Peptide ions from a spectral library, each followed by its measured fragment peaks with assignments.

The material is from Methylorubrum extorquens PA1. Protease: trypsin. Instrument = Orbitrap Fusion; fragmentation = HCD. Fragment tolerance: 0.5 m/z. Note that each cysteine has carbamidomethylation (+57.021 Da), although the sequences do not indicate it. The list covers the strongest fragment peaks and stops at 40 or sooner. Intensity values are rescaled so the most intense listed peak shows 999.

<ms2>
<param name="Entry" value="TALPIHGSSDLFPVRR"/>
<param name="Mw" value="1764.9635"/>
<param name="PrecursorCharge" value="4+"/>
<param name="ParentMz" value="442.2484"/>
<mz>110.32 120.11 145.17 157.10 173.09 175.13 183.22 185.16 195.10 211.29 250.82 261.11 264.21 268.16 288.29 367.22 394.39 418.34 424.44 433.31 465.38 484.19 494.72 500.31 510.38 523.32 527.37 532.51 539.18 567.55 568.54 622.37 627.15 636.11 636.95 692.60 693.51 700.42 741.28 741.99</mz>
<intensity>98 136 531 300 293 194 262 89 61 95 89 64 127 58 218 68 486 72 999 60 125 92 298 178 79 80 90 188 78 875 98 58 87 929 286 208 98 310 225 91</intensity>
<label>"" "imm. F" "a2" "y1-H2O" "b2" "y1" "" "" "" "" "" "" "y4^2+" "b3-H2O" "" "" "y6^2+" "" "y11^3+" "" "" "" "" "" "y4-NH3" "" "y4" "" "y9^2+" "y10^2+" "" "" "" "y11^2+" "" "y12^2+" "" "" "y13^2+" ""</label>
</ms2>
Probability: 0.99

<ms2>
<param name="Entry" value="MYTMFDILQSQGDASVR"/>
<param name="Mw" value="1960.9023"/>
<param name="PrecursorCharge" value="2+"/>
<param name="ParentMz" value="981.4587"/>
<mz>175.08 265.06 267.12 295.02 361.23 378.12 396.10 406.40 432.25 495.15 509.25 535.13 547.36 596.57 604.36 704.54 732.47 733.97 771.43 789.16 819.47 820.47 919.13 924.72 930.26 941.48 947.25 957.88 962.17 965.55 967.75 968.67 969.40 973.08 975.07 976.01 977.18 1060.64 1151.14 1173.46</mz>
<intensity>447 157 218 377 219 205 438 158 286 182 150 161 166 182 383 203 210 232 235 227 999 239 155 181 552 248 780 173 257 153 187 158 214 218 404 381 406 689 150 232</intensity>
<label>"y1" "" "a2" "b2" "y3" "b3-H2O" "b3" "" "y4" "" "b4-H2O" "" "y5" "" "y6" "" "y7" "" "b6-H2O" "b6" "y8" "y8 13C" "" "" "" "" "y9" "" "" "" "" "" "" "" "" "" "" "y10" "" "y11"</label>
</ms2>
Probability: 0.99

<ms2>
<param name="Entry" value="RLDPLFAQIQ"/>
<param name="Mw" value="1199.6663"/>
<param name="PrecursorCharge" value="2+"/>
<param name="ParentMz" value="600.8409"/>
<mz>120.29 130.11 147.07 173.10 200.08 260.19 313.17 313.89 347.23 370.20 371.57 385.15 388.24 407.29 460.21 471.27 482.32 503.73 527.81 559.89 566.45 567.26 588.97 592.27 595.27 596.36 619.99 689.58 714.26 742.42 743.36 785.53 813.60 814.48 913.69 941.63 942.64 1026.70 1027.74 1054.74</mz>
<intensity>180 430 999 83 257 568 134 80 80 70 236 388 76 203 75 85 70 102 71 74 79 71 284 165 510 118 75 94 93 777 183 112 346 105 95 705 341 205 86 188</intensity>
<label>"imm. F" "y1-NH3" "y1" "" "" "y2" "" "" "" "y3-H2O" "" "b3" "y3" "b7^2+" "" "b8^2+" "b4" "" "b9^2+" "" "" "" "" "" "b5" "b5 13C" "" "" "" "b6" "b6 13C" "a7" "b7" "b7 13C" "" "b8" "b8 13C" "a9 or y9-H2O" "" "b9"</label>
</ms2>
Probability: 0.99